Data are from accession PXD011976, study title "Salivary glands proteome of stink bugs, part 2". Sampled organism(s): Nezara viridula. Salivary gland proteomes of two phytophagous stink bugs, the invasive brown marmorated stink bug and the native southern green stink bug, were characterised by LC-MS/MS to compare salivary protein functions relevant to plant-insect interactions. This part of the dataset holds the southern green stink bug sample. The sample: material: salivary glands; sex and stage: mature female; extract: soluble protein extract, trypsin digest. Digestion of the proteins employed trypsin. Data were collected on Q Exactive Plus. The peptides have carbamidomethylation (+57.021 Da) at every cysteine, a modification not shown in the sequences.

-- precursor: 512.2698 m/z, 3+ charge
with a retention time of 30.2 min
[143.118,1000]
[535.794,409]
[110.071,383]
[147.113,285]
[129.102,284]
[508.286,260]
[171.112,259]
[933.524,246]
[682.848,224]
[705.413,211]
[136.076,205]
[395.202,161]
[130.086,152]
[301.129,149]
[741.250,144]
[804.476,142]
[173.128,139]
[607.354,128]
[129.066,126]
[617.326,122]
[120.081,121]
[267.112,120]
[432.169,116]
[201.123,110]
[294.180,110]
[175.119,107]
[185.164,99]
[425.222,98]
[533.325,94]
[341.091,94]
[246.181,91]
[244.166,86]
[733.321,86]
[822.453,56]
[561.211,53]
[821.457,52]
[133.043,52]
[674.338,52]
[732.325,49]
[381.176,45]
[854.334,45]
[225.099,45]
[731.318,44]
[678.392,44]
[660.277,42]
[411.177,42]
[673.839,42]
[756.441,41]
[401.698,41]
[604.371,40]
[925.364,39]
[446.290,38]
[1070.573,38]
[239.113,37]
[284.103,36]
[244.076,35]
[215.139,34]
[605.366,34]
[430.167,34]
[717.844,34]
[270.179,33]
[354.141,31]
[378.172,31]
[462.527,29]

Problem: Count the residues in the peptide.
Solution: Number of residues: 14.

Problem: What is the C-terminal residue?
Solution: Lysine, i.e. K.

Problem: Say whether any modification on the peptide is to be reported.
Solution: Nope.

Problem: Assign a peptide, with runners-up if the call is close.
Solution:
1) GLMYHEVTASSLVK (99%)

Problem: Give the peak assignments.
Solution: 143.118 (a2) | 535.794 (y10++) | 110.071 (immonium H) | 147.113 (y1) | 129.102 (y1-H2O) | 171.112 (b2) | 933.524 (y9) | 682.848 (y12++) | 705.413 (y7) | 136.076 (immonium Y) | 130.086 (y1-NH3) | 301.129 (internal-YH) | 804.476 (y8) | 173.128 (internal-VT-CO) | 617.326 (y11++) | 432.169 (internal-MYH) | 201.123 (internal-VT) | 533.325 (y5) | 246.181 (y2) | 561.211 (internal-MYHE) | 674.338 (y12-NH3++) | 731.318 (b6) | 673.839 (y12-H2O++) | 604.371 (y6) | 446.290 (y4) | 1070.573 (y10) | 215.139 (y4-NH3++)

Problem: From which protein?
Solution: Class II aldolase/adducin N-terminal domain-containing protein (NEZAVI_LOCUS7569, A0A9P0H9I8), residues 173 to 186.

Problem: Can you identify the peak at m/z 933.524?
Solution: mz=933.524; ion=y9; description=the last 9 residues (EVTASSLVK), charge 1+